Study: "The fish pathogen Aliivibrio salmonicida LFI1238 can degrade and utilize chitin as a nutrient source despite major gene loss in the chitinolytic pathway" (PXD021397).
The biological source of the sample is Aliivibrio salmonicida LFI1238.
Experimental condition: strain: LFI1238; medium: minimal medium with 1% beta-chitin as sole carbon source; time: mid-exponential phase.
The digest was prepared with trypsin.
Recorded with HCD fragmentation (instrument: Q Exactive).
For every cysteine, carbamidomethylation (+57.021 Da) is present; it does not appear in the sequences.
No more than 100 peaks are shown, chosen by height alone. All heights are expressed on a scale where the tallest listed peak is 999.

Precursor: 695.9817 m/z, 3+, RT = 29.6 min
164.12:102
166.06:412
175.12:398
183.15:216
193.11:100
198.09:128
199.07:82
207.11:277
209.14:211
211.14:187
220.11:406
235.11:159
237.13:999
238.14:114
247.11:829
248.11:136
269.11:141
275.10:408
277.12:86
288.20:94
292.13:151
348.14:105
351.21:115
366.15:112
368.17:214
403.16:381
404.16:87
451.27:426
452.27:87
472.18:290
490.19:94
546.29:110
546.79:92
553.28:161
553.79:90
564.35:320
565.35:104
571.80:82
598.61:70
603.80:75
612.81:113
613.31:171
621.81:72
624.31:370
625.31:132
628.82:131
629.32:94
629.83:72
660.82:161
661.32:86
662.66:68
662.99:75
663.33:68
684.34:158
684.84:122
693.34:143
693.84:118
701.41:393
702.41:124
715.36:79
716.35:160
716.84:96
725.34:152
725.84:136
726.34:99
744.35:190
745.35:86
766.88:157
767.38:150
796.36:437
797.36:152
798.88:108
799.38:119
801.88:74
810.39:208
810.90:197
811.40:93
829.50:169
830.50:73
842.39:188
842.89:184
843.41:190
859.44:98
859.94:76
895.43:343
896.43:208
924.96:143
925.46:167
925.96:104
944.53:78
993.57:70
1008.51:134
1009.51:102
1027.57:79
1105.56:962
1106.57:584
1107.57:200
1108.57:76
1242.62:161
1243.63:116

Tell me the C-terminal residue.
Residue: arginine (R).

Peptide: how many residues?
16 residues.

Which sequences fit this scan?
[Gln->pyro-Glu]-QYQSFENDM[Oxidation]DKHIYLR (prob. 99%)

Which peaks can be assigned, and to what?
175.12: y1+
288.20: y2+
451.27: y3+
564.35: y4+
701.41: y5+
351.21: y5++
829.50: y6+
944.53: y7+
546.29: y8++
603.80: y9++
660.82: y10++
725.34: y11++
798.88: y12++
842.39: y13++
275.10: b2+
403.16: b3+
490.19: b4+
1027.57: y8-CH4SO+
571.80: y9-CH4SO++
628.82: y10-CH4SO++
693.34: y11-CH4SO++
716.84: y11-NH3++
766.88: y12-CH4SO++
810.39: y13-CH4SO++
472.18: b4-H2O+
247.11: a2+
248.11: a2+ iso1
404.16: b3+ iso1
452.27: y3+ iso1
546.79: y8++ iso1
565.35: y4+ iso1
629.32: y10-CH4SO++ iso1
629.83: y10-CH4SO++ iso2
661.32: y10++ iso1
693.84: y11-CH4SO++ iso1
702.41: y5+ iso1
725.84: y11++ iso1
726.34: y11++ iso2
767.38: y12-CH4SO++ iso1
799.38: y12++ iso1
810.90: y13-CH4SO++ iso1
811.40: y13-CH4SO++ iso2
830.50: y6+ iso1
842.89: y13++ iso1
Apparently also in the isolation window: VHMSFLQHPLVGDTAYGGR/3 at m/z 695.68, with b2+ 237.13, b3+ 368.17, y6+ 624.31, b6+ 715.36, y8+ 796.36, y9+ 895.43, y10+ 1008.51, y11+ 1105.56, y12+ 1242.62